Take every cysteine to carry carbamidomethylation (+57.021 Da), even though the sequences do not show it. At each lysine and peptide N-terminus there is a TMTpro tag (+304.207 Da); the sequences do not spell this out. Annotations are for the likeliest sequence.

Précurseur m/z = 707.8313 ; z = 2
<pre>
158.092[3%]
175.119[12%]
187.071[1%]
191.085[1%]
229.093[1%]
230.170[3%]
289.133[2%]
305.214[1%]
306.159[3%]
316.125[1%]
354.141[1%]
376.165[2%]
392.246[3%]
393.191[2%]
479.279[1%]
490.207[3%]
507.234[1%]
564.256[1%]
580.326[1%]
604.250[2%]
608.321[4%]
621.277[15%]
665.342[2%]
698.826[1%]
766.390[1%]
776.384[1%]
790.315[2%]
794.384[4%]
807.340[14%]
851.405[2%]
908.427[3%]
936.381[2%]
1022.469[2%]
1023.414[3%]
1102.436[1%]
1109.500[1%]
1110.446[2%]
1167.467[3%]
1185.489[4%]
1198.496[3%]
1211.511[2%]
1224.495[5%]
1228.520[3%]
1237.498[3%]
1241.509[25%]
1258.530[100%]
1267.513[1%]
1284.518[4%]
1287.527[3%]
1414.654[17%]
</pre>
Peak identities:
y1-NH3 158.092
y1 175.119
GGN internal 229.093
y2-NH3 289.133
tag ion 305.214
y2 306.159
GGNS internal 316.125
y3-NH3 376.165
b1 392.246
y3 393.191
b2 479.279
y4-NH3 490.207
y4 507.234
y5 564.256
a3 580.326
y6-NH3 604.250
b3 608.321
y6 621.277
b4 665.342
p-H2O²⁺ 698.826
a5 766.390
y8-NH3 790.315
b5 794.384
y8 807.340
b6 851.405
b7 908.427
y9 936.381
b8 1022.469
y10 1023.414
b9 1109.500
p 1414.654
Interpretation: SSEGEGGNSMR (99%)
Matched intensity: 40%
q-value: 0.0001
Protein: 55 kDa erythrocyte membrane protein (Mpp1, P70290)

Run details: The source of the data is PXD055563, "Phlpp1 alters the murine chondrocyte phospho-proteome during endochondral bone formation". The biological material was derived from Mus musculus. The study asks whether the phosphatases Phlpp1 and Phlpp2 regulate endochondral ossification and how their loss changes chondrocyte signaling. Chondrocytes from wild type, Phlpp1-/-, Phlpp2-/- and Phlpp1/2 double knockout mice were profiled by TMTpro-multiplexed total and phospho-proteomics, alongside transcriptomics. Recorded for this sample: material: chondrocytes; extract: total protein (unenriched); fraction: 08. The digesting enzyme was trypsin. These spectra were measured on Orbitrap Fusion Lumos.